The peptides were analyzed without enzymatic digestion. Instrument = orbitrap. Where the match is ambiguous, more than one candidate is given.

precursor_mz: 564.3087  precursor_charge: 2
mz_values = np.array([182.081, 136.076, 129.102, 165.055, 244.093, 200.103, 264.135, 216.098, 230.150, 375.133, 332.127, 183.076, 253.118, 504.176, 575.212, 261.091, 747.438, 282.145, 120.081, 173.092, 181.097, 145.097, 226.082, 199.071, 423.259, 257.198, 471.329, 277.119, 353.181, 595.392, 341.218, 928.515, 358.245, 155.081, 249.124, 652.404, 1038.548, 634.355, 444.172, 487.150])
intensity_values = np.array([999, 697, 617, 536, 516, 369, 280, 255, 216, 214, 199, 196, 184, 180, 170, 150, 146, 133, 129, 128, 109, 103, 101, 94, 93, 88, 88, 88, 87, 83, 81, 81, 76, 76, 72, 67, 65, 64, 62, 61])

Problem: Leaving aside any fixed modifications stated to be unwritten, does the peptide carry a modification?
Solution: Negative.

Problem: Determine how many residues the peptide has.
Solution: Residue count: 9.

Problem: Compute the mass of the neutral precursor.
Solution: A neutral mass of 1126.603 Da follows from (m/z − 1.00728) × 2.

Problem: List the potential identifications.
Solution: AQFETKKLY - confident

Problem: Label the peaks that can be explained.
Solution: 182.081 y1; 136.076 immonium Y; 200.103 b2; 183.076 b2-NH3; 120.081 immonium F; 423.259 y3; 471.329 int. TKKL; 353.181 b6(2+); 928.515 y7; 358.245 int. TKK; 652.404 y5

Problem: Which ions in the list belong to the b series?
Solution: b2 and b6.

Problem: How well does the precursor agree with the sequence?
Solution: The computed m/z is 564.3084; the error is therefore +0.5 ppm.

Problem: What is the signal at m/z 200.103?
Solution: The ion b2 accounts for m/z 200.103: the first 2 residues (AQ), charge 1+.